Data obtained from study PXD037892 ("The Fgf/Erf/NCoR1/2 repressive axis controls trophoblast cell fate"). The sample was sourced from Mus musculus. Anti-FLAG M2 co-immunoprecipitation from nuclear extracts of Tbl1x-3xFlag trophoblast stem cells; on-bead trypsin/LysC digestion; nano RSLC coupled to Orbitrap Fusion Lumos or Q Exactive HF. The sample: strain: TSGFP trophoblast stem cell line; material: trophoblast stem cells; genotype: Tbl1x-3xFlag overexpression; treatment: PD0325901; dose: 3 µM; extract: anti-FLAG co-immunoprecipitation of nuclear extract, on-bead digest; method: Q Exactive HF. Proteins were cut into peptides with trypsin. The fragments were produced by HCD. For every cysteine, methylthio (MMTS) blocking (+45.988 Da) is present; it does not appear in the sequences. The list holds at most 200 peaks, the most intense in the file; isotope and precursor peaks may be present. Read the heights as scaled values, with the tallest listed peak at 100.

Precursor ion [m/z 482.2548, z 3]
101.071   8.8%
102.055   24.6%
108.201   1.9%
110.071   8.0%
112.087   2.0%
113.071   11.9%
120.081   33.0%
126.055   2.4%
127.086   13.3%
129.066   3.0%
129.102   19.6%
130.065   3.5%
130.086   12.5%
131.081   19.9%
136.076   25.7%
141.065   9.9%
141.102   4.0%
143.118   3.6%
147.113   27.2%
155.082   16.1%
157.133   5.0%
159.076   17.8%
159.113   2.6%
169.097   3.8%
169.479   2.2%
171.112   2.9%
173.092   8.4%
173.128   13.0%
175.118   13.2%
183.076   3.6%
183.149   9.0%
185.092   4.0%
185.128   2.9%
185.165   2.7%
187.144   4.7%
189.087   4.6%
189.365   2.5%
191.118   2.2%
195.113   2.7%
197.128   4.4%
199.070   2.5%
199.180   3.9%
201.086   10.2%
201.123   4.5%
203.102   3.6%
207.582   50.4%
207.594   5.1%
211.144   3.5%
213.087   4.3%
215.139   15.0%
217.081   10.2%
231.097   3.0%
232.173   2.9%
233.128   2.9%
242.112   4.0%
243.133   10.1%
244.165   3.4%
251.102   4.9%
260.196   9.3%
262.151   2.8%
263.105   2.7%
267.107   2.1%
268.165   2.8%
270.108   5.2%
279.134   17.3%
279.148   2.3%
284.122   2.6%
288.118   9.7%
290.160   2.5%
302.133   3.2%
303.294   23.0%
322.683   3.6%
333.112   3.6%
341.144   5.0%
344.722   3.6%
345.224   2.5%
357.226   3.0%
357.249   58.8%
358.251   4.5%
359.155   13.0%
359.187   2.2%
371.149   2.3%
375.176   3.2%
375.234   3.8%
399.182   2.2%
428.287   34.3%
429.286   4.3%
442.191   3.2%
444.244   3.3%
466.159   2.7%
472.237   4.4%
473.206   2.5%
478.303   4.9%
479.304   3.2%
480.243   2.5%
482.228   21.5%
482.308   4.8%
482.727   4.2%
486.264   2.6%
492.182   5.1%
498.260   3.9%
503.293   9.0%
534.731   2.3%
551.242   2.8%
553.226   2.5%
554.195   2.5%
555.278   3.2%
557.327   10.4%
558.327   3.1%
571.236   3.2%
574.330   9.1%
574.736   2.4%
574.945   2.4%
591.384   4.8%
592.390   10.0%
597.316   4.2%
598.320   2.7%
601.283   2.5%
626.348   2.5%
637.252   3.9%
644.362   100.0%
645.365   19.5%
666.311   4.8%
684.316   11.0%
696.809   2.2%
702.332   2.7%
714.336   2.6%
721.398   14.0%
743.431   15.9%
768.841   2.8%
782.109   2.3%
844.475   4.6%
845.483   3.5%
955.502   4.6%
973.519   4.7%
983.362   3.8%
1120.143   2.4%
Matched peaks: 102.055: immonium E, 129.102: y1-18, 130.086: y1-17, 131.081: a2, 141.065: b2-18, 147.113: y1, 159.076: b2, 260.196: y2, 270.108: b3-18, 284.122: TEA-18 internal, 288.118: b3, 302.133: TEA internal, 322.683: y6^2, 341.144: b4-18, 357.249: y3, 358.251: y3 isotope, 359.155: b4, 428.287: y4, 429.286: y4 isotope, 444.244: a5, 472.237: b5, 557.327: y5, 558.327: y5 isotope, 601.283: b6, 626.348: y6-18, 644.362: y6, 645.365: y6 isotope, 684.316: b7-18, 702.332: b7, 743.431: y7, 844.475: y8, 845.483: y8 isotope, 955.502: y9-18, 973.519: y9
Candidates:
1. GTEAIETVSEAPLK, 0.99
Calculated mass: 1443.7457 Da | Error: -2.2 ppm | Intensity explained: 44% | Bond coverage: 12 of 13 | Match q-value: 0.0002 | Observed mass: 1443.743 Da